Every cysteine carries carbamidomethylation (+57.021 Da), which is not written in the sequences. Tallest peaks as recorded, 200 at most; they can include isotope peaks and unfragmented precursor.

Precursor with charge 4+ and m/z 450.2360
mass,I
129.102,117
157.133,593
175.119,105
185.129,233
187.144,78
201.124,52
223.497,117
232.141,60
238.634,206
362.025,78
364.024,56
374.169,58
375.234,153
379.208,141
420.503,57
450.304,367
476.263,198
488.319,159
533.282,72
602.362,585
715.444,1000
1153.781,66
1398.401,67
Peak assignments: 175.12 y1, 232.14 y2, 238.63 y4++, 379.21 y3, 476.26 y4, 533.28 y5
Matches: {"QHKVDIESVAGTGPFGR": "90%"}
Modified residues: none
Formula: C78H124N24O25
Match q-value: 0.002

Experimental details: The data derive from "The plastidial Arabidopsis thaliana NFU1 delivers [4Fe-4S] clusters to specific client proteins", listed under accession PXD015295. The sample originates from Arabidopsis thaliana. Conditions of this sample: material: seedlings; time: 14 days; extract: anti-GFP co-immunoprecipitate. The peptides result from digestion with trypsin. Analysis was carried out on Q Exactive. Note that fragments of known charge are reported as if singly charged.